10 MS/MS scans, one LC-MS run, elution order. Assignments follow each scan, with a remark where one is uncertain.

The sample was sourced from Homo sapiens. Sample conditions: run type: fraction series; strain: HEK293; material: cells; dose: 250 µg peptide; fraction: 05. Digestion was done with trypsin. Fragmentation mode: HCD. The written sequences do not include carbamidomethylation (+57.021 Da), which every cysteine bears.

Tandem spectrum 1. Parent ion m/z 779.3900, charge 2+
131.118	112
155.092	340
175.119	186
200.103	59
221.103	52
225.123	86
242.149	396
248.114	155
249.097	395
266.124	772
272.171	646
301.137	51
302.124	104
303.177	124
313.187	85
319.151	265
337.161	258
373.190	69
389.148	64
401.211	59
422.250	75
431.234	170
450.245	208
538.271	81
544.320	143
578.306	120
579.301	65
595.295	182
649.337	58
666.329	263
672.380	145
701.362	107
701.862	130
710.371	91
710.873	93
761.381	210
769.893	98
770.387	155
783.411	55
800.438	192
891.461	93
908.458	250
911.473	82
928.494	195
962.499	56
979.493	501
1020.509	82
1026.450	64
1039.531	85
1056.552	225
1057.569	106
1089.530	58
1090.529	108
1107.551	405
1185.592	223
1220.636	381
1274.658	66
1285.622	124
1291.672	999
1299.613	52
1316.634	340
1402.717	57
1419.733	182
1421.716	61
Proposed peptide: HQALQAEIAGHEPR isolated at M+1
ID confidence: 90%
Chemical formula: C66H105N23O21
Theoretical neutral mass: 1555.7855 Da
Backbone bonds with an ion: 12 of 13
Measured neutral mass: 1556.765 Da (M+1 peak)
Assignments:
mz,ion
175.119,y1
200.103,int QA
242.149,int LQ
248.114,b2-18
249.097,b2-17
266.124,b2
272.171,y2
313.187,int QAL
319.151,b3-18
337.161,b3
401.211,y3
422.250,a4
450.245,b4
538.271,y4
578.306,b5
595.295,y5
649.337,b6
666.329,y6
701.362,y13-18^2+
701.862,y13-17^2+
710.371,y13^2+
710.873,y13^2+ isotope
769.893,precursor-18^2+
770.387,precursor-17^2+
891.461,b8
908.458,y8
962.499,b9
979.493,y9
1090.529,y10-17
1107.551,y10
1220.636,y11
1274.658,y12-17
1285.622,b12
1291.672,y12
1402.717,y13-17
1419.733,y13

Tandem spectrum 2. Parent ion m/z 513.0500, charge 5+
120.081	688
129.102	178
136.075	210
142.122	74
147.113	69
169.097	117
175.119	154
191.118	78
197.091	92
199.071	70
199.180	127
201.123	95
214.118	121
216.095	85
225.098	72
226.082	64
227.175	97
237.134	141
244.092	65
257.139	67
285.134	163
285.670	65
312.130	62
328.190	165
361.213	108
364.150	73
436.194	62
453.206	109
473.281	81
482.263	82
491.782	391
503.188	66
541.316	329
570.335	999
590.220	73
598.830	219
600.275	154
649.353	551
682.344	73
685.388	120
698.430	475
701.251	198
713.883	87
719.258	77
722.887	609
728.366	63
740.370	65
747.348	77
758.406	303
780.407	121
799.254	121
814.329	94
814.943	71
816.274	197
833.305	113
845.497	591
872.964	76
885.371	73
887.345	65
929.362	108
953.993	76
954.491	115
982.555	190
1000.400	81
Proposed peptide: VNESSHYDLAFTDVHFKPGQIR isolated at M+1
ID confidence: 75%
Alternatives: VN(deam)ESSHYDLAFTDVHFKPGQIR - 15%
Measured neutral mass: 2560.214 Da (M+1 peak)
Assignments (top candidate):
mz,ion
120.081,immonium F
136.075,immonium Y
175.119,y1
197.091,b2-17
214.118,b2
216.095,int NE-28
225.098,int SH
226.082,int NE-18
237.134,int VH
244.092,int NE
257.139,int HF-28
285.134,int HF
285.670,y5^2+
312.130,int SSH
328.190,y8^3+
361.213,y9^3+
364.150,int FTD
453.206,int TDVH
473.281,y4
482.263,y12^3+
491.782,y8^2+
503.188,int SHYD
541.316,y9^2+
570.335,y5
598.830,y10^2+
649.353,y11^2+
698.430,y6
713.883,y12-18^2+
722.887,y12^2+
758.406,y13^2+
814.943,y14^2+
845.497,y7
953.993,y16^2+
954.491,y16^2+ isotope
982.555,y8

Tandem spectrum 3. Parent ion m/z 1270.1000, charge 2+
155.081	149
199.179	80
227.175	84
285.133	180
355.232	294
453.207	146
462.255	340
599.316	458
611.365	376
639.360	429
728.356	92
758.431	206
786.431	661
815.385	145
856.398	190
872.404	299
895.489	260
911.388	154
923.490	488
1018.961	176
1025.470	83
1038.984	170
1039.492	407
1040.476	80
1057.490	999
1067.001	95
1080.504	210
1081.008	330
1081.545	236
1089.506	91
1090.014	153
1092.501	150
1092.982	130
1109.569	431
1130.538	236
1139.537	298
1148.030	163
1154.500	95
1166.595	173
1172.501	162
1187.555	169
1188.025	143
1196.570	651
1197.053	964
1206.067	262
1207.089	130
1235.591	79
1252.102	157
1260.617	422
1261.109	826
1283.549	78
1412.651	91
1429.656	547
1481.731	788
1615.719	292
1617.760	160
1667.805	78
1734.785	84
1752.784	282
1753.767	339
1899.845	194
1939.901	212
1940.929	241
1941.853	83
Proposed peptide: LIQFHFHWGSLDGQGSEHTVDK isolated at M+1
ID confidence: 90%
Chemical formula: C115H164N32O34
Theoretical neutral mass: 2537.2088 Da
Backbone bonds with an ion: 17 of 21
Measured neutral mass: 2538.185 Da (M+1 peak)
Assignments:
mz,ion
199.179,a2
227.175,b2
285.133,int FH
355.232,b3
453.207,int HTVD
462.255,y4
599.316,y5
611.365,a5
639.360,b5
728.356,y6
758.431,a6
786.431,b6
815.385,y7
872.404,y8
895.489,a7
923.490,b7
1018.961,y18^2+
1038.984,b18^2+
1039.492,y10-18
1040.476,y10-17
1057.490,y10
1080.504,b19-18^2+
1081.008,b19-17^2+
1089.506,b19^2+
1090.014,b19^2+ isotope
1092.501,y19^2+
1109.569,b8
1130.538,b20-17^2+
1148.030,y20-17^2+
1154.500,y11-18
1166.595,b9
1172.501,y11
1187.555,b21-18^2+
1188.025,b21-17^2+
1196.570,b21^2+
1235.591,b10-18
1260.617,precursor-18^2+
1261.109,precursor-17^2+
1429.656,y14
1481.731,b12
1615.719,y15
1734.785,y16-18
1752.784,y16
1899.845,y17
1939.901,b17

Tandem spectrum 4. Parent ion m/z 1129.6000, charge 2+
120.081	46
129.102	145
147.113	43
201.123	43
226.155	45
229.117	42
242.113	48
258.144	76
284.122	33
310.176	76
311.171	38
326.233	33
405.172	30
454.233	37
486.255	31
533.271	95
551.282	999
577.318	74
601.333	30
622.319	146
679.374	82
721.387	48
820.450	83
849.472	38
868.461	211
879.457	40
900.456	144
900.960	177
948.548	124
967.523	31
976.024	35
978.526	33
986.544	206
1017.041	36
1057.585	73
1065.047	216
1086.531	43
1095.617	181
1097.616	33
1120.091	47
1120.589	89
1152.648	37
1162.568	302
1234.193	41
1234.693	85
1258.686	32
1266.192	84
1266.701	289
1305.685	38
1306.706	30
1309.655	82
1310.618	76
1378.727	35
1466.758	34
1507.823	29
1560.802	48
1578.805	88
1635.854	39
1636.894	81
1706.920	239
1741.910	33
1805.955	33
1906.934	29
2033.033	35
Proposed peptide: KPPNLEGIVFPGESGLAPGSYK isolated at M+1
ID confidence: 90%
Chemical formula: C104H161N25O31
Theoretical neutral mass: 2256.1790 Da
Backbone bonds with an ion: 13 of 21
Measured neutral mass: 2257.185 Da (M+1 peak)
Assignments:
mz,ion
120.081,immonium F
129.102,y1-18
147.113,y1
226.155,b2
242.113,int PGS
258.144,int SGL
284.122,int PGE
310.176,y2
454.233,y4
533.271,y11^2+
551.282,y5
622.319,y6
679.374,b6
849.472,b8
879.457,y9
948.548,b9
1065.047,y21^2+
1095.617,b10
1120.091,precursor-18^2+
1120.589,precursor-17^2+
1162.568,y12
1309.655,y13
1378.727,b13
1560.802,y16-18
1578.805,y16
1635.854,b16
1706.920,b17

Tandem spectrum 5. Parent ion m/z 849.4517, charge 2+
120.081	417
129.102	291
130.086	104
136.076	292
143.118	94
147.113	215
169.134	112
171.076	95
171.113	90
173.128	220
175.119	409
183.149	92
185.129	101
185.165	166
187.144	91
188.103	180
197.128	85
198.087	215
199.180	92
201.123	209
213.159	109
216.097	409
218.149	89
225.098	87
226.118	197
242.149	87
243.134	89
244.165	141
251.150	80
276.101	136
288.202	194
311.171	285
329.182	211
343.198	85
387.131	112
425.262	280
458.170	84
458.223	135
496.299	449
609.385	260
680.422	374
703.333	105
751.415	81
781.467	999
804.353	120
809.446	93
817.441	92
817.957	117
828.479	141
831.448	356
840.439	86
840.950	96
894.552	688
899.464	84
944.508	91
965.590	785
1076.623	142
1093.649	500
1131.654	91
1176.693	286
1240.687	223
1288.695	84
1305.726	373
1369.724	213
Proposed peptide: NTIEM(ox)QAITALAHLR
ID confidence: 99%
Chemical formula: C72H124N22O23S
Theoretical neutral mass: 1696.8930 Da
Error: -2.5 ppm
Backbone bonds with an ion: 13 of 14
Measured neutral mass: 1696.889 Da
Assignments:
mz,ion
175.119,y1
185.129,int AI
188.103,a2
198.087,b2-18
216.097,b2
243.134,int IE
251.150,int HL
276.101,int M(ox)Q
288.202,y2
311.171,b3-18
329.182,b3
425.262,y3
458.223,b4
496.299,y4
609.385,y5
680.422,y6
781.467,y7
804.353,b7
840.439,precursor-18^2+
840.950,precursor-17^2+
894.552,y8
965.590,y9
1076.623,y10-17
1093.649,y10
1240.687,y11
1305.726,y12-64
1369.724,y12

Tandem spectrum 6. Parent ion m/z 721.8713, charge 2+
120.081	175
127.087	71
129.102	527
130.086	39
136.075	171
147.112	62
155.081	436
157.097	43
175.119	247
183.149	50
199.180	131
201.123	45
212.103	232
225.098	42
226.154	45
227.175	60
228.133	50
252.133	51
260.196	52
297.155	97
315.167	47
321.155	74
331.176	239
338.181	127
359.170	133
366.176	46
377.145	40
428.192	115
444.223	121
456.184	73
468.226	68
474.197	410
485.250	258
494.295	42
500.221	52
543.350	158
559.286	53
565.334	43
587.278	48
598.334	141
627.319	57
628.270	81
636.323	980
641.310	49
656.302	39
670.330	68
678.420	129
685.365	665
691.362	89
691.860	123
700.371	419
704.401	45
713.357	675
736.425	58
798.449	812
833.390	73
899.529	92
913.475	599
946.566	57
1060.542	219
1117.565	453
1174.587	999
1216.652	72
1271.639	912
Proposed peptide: (carb)-KPGGFDISLFYR
ID confidence: 99%
Chemical formula: C68H99N17O18
Theoretical neutral mass: 1441.7354 Da
Error: -5.1 ppm
Backbone bonds with an ion: 11 of 11
Measured neutral mass: 1441.728 Da
Assignments:
mz,ion
120.081,immonium F
127.087,int PG-28
136.075,immonium Y
155.081,int PG
175.119,y1
201.123,int IS
212.103,int PGG
252.133,b2-17
321.155,y2-17
338.181,y2
359.170,int PGGF
366.176,b4-17
377.145,int GGFD
468.226,y3-17
474.197,int PGGFD
485.250,y3
559.286,y9^2+
587.278,int PGGFDI
598.334,y4
627.319,y11-18^2+
628.270,b6-17
636.323,y11^2+
685.365,y5
713.357,precursor-17^2+
798.449,y6
913.475,y7
1060.542,y8
1117.565,y9
1174.587,y10
1271.639,y11

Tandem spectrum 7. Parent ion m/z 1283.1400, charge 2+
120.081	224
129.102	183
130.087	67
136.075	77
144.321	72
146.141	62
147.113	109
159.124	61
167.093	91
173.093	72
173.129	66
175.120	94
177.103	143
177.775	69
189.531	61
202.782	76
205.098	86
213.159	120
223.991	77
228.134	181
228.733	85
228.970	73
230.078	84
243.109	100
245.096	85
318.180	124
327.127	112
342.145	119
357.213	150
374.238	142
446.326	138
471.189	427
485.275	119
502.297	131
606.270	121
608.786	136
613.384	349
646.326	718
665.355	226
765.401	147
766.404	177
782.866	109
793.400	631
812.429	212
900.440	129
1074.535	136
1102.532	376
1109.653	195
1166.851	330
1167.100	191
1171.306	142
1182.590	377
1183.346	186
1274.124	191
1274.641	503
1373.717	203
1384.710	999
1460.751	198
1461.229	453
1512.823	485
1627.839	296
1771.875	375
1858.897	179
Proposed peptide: GFLNQFTEDKPTLNFFYQQVK isolated at M+1
ID confidence: 90%
Chemical formula: C121H174N28O34
Theoretical neutral mass: 2563.2747 Da
Backbone bonds with an ion: 10 of 20
Measured neutral mass: 2564.265 Da (M+1 peak)
Assignments:
mz,ion
120.081,immonium F
129.102,y1-18
130.087,y1-17
136.075,immonium Y
147.113,y1
177.103,a2
205.098,b2
318.180,b3
357.213,y3-17
374.238,y3
485.275,y4-17
502.297,y4
665.355,y5
812.429,y6
1274.124,precursor-17^2+
1384.710,y11
1512.823,y12
1627.839,y13

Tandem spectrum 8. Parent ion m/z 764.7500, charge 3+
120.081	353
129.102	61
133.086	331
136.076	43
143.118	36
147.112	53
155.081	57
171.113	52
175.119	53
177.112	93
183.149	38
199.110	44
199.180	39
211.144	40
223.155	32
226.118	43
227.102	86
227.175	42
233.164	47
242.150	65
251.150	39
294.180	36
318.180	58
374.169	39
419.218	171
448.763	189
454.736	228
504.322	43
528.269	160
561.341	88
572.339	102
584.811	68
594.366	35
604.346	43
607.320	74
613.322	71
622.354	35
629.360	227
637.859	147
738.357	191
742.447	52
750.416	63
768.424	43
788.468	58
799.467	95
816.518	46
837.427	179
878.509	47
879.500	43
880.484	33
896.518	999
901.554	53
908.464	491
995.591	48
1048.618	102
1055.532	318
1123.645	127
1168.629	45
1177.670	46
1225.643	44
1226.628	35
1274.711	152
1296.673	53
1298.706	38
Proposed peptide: HIVEQMVAFIGAVPGIGPSLQK isolated at M+1
ID confidence: 90%
Chemical formula: C105H171N27O28S
Theoretical neutral mass: 2290.2508 Da
Backbone bonds with an ion: 15 of 21
Measured neutral mass: 2291.228 Da (M+1 peak)
Assignments:
mz,ion
120.081,immonium F
129.102,y1-18
143.118,int VA-28
147.112,y1
155.081,int PG
171.113,int VA
223.155,a2
242.150,int LQ
251.150,b2
318.180,int VAF
419.218,b7^2+
448.763,y9^2+
454.736,b8^2+
528.269,b9^2+
572.339,y5
584.811,b10^2+
607.320,b5
613.322,b11^2+
629.360,y6
738.357,b6
742.447,y7
799.467,y8
837.427,b7
878.509,y9-18
896.518,y9
908.464,b8
995.591,y10
1048.618,y11-18
1055.532,b9
1123.645,y12
1225.643,b11
1296.673,b12

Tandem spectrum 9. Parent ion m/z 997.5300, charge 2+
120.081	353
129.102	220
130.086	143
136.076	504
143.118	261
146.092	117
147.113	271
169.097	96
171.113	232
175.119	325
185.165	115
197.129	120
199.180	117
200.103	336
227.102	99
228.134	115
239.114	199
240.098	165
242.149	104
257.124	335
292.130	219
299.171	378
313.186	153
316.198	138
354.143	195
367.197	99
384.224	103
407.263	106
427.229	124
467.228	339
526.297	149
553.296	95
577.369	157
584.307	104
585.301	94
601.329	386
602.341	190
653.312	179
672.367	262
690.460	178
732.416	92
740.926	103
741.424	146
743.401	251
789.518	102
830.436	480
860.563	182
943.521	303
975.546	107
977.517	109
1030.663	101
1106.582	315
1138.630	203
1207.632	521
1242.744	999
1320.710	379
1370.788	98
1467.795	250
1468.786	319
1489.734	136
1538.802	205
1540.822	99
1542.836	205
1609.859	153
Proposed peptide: AQLAAAFITYLSAAPESLR isolated at M+1
ID confidence: 90%
Chemical formula: C91H145N23O27
Theoretical neutral mass: 1992.0680 Da
Backbone bonds with an ion: 13 of 18
Measured neutral mass: 1993.045 Da (M+1 peak)
Assignments:
mz,ion
120.081,immonium F
136.076,immonium Y
169.097,int AP
175.119,y1
200.103,b2
227.102,int PE
242.149,int QL
313.186,b3
367.197,b4-17
384.224,b4
526.297,b6
584.307,y5-17
601.329,y5
672.367,y6
743.401,y7
830.436,y8
943.521,y9
1106.582,y10
1207.632,y11
1320.710,y12
1467.795,y13
1468.786,y13 isotope
1609.859,y15

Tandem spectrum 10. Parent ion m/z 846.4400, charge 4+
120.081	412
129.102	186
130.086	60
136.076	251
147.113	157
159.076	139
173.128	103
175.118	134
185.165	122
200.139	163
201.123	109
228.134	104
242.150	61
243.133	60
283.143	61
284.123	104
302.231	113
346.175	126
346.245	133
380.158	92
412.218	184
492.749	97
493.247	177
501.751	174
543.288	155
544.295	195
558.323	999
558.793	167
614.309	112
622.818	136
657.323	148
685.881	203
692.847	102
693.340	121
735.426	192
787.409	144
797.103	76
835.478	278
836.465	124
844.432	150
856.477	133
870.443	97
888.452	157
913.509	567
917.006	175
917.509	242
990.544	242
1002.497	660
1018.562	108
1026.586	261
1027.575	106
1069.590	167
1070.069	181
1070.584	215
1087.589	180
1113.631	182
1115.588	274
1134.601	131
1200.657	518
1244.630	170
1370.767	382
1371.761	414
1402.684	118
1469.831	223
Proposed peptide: ASLDRPFTNLESAFYSIVGLSSLGAQVPDAKK isolated at M+1
ID confidence: 90%
Chemical formula: C152H241N39O48
Theoretical neutral mass: 3380.7616 Da
Backbone bonds with an ion: 20 of 31
Measured neutral mass: 3381.731 Da (M+1 peak)
Assignments:
mz,ion
120.081,immonium F
129.102,y1-18
130.086,y1-17
136.076,immonium Y
147.113,y1
159.076,b2
173.128,int SL-28
200.139,int AK
201.123,int SL
228.134,int NL
242.150,int LGA
243.133,int LE
284.123,int PDA
346.175,int PFT
346.245,y3
412.218,int PDAK
492.749,b9-18^2+
493.247,b9-17^2+
501.751,b9^2+
543.288,b5
544.295,b5 isotope
558.323,y5
614.309,b11-17^2+
622.818,b11^2+
657.323,b12-18^2+
685.881,y14^2+
692.847,b13-18^2+
693.340,b13-17^2+
735.426,y15^2+
787.409,b7
835.478,y17^2+
856.477,y8
870.443,b8-18
888.452,b8
913.509,y9
917.006,y18^2+
917.509,y18^2+ isotope
990.544,y19^2+
1002.497,b9
1026.586,y10
1069.590,y21^2+
1087.589,a10
1113.631,y11
1115.588,b10
1200.657,y12
1244.630,b11
1370.767,y14
1371.761,y14 isotope
1402.684,b13
1469.831,y15